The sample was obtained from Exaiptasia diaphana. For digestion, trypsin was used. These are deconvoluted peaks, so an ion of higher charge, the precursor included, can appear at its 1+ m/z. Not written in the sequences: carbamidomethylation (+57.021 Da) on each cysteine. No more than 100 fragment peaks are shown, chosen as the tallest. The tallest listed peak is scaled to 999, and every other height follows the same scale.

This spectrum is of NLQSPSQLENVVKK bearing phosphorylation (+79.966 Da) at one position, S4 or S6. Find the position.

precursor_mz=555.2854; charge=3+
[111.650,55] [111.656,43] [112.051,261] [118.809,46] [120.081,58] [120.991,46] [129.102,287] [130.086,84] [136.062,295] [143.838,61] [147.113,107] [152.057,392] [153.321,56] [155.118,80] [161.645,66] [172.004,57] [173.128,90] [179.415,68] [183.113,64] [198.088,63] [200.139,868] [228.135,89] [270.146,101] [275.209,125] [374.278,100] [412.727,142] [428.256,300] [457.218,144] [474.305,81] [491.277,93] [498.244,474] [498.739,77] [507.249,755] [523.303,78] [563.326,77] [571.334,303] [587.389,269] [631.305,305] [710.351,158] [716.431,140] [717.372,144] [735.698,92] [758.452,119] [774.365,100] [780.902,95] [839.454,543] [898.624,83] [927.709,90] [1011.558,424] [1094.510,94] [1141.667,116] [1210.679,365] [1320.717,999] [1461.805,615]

What is seen for y10++ at 571.334 and y10 at 1141.667 fits S4 and does not fit S6. site: S4 | peptide: NLQS[+79.9663]PSQLENVVKK.

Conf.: 99%
Peak identities: {"200.139": "a2", "1210.679": "y11-H3PO4", "571.334": "y10++", "129.102": "y1-H2O", "587.389": "y5", "710.351": "y12-NH3++", "716.431": "y6", "275.209": "y2", "1141.667": "y10", "147.113": "y1", "374.278": "y3", "228.135": "b2", "130.086": "y1-NH3"}